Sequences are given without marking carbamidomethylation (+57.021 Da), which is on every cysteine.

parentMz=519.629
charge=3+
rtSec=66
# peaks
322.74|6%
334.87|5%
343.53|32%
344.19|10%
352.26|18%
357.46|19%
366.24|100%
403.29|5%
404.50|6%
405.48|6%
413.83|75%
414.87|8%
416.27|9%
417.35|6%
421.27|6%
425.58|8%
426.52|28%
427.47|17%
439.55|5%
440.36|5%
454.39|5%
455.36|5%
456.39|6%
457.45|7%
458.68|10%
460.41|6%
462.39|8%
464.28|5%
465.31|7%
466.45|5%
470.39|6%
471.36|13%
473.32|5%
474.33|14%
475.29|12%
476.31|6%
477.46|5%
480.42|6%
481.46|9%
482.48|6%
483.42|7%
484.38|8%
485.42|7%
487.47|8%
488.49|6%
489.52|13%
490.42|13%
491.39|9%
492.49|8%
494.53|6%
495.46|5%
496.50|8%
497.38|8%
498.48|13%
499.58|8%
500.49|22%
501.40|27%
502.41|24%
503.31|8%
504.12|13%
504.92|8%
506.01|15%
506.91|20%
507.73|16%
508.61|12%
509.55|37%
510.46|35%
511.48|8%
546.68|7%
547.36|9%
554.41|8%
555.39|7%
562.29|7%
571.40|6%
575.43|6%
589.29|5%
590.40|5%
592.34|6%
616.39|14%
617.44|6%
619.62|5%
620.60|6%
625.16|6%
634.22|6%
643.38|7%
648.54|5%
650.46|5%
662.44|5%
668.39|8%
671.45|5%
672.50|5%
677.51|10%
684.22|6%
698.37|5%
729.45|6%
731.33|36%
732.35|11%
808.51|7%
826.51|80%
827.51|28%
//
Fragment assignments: [(366.24, "b6^2+"), (413.83, "y8^2+"), (416.27, "y4"), (471.36, "b8^2+"), (506.01, "y10^2+"), (547.36, "b4"), (616.39, "y6"), (617.44, "y6 M+1"), (677.51, "b12^2+"), (729.45, "y7"), (731.33, "b6"), (732.35, "b6 M+1"), (826.51, "y8"), (827.51, "y8 M+1")]
Proposed sequence: FRENPSPLTVVLGK (99%)
Formula: C71H117N19O20 | Monoisotopic mass: 1555.8722 Da | Explained intensity: 33% | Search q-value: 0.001

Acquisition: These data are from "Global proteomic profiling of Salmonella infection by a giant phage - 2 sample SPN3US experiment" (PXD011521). The peptides come from proteins digested with trypsin. MS used: LTQ Orbitrap Velos. The fragment scans are low resolution (about ±0.5 m/z).